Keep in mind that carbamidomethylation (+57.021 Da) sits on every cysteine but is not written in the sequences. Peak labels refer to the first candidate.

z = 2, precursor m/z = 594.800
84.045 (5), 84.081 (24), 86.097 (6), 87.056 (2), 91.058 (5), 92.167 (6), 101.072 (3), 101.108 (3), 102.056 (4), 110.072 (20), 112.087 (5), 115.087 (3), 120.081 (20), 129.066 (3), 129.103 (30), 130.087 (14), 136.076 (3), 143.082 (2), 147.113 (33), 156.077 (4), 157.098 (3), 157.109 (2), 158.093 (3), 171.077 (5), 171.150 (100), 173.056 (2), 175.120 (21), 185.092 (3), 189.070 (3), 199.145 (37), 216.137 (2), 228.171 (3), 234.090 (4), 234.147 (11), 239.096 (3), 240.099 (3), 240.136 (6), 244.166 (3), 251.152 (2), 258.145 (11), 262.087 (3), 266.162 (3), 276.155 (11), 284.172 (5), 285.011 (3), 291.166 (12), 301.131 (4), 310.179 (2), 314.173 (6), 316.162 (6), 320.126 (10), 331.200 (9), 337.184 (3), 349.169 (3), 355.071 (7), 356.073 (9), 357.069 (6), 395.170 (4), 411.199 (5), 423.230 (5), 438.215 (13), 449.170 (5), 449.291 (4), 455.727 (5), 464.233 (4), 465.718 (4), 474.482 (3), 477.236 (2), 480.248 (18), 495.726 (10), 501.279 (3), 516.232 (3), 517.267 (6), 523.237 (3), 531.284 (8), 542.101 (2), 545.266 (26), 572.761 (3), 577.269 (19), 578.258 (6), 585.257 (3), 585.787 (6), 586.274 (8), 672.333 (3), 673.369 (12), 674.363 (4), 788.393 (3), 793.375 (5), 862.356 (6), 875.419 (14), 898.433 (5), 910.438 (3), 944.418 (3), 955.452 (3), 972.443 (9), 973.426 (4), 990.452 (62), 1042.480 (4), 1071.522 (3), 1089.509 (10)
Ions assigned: 84.045 (E-18 immonium); 84.081 (K-17 immonium); 101.108 (K immonium); 102.056 (E immonium); 112.087 (R-17 immonium); 129.103 (y1-18); 130.087 (y1-17); 147.113 (y1); 171.150 (a2); 199.145 (b2); 216.137 (y2-18); 234.147 (y2); 291.166 (y3); 314.173 (b3); 337.184 (y6^2); 438.215 (y8^2); 495.726 (y9^2); 516.232 (b5); 517.267 (y5); 545.266 (y10^2); 585.787 (precursor-18^2); 586.274 (precursor-17^2); 672.333 (b6); 673.369 (y6); 788.393 (y7); 875.419 (y8); 898.433 (b8); 955.452 (b9); 972.443 (y9-18); 973.426 (y9-17); 990.452 (y9); 1042.480 (b10); 1071.522 (y10-18); 1089.509 (y10)
Peptide: VVDSDRPEGSK (firm, 99%)
Molecular formula: C48H81N15O20
Share of listed intensity explained: 58%
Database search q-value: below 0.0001
Precursor neutral mass: 1187.585 Da

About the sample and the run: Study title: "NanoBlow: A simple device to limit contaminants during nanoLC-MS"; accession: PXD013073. The specimen is from Mus musculus. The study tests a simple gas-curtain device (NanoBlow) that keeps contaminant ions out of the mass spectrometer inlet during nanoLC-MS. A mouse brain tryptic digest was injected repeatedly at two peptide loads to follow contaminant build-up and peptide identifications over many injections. Sample conditions: material: brain tryptic digest; dose: 100 ng peptide injected. Enzymatic digestion was performed using trypsin. Which instrument and fragmentation? Q Exactive and HCD.